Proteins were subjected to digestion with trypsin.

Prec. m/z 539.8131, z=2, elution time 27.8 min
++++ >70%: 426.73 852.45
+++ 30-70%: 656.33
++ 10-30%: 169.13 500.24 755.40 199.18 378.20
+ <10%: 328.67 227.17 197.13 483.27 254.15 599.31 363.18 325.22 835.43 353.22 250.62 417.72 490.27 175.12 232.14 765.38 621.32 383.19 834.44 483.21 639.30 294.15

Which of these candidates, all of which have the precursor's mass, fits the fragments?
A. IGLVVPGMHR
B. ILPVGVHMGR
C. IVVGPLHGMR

Answer: B, ILPVGVHMGR. Series b and y, matched ions: 3 for A, 13 for B and 4 for C.

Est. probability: 0.99
Ions assigned:
175.12,y1
232.14,y2
363.18,y3
500.24,y4
599.31,y5
656.33,y6
328.67,y6²⁺
755.40,y7
378.20,y7²⁺
852.45,y8
426.73,y8²⁺
483.27,y9²⁺
227.17,b2
483.21,y4-NH3
639.30,y6-NH3
199.18,a2
169.13,int(PV-CO)
197.13,int(PV)
254.15,int(PVG)
294.15,int(GVH)
353.22,int(PVGV)
490.27,int(PVGVH)
621.32,int(PVGVHM)